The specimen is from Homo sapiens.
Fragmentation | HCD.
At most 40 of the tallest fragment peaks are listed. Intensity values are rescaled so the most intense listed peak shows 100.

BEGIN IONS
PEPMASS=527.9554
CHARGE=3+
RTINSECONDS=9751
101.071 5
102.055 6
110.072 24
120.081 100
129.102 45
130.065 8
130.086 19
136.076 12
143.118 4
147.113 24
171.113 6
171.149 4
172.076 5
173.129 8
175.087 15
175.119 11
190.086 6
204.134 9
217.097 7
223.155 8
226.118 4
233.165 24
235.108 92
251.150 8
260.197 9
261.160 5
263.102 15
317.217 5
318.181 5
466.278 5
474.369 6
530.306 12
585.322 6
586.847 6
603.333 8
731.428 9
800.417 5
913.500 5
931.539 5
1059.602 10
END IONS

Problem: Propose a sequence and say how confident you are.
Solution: DFFLGASLKDEVLK - 0.99

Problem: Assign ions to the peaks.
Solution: 120.081 -> immonium F; 235.108 -> a2; 129.102 -> y1-18; 147.113 -> y1; 233.165 -> int FL-28; 130.086 -> y1-17; 263.102 -> b2; 530.306 -> y10(2+); 1059.602 -> y10; 731.428 -> y6; 260.197 -> y2; 603.333 -> y5; 171.113 -> int LG; 102.055 -> immonium E; 586.847 -> y11(2+); 585.322 -> y5-18; 931.539 -> y8; 261.160 -> int FL; 318.181 -> int FLG; 466.278 -> y8(2+); 143.118 -> int LG-28

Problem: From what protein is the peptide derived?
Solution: Small ribosomal subunit protein uS5 (RPS2, P15880), residues 95 to 108.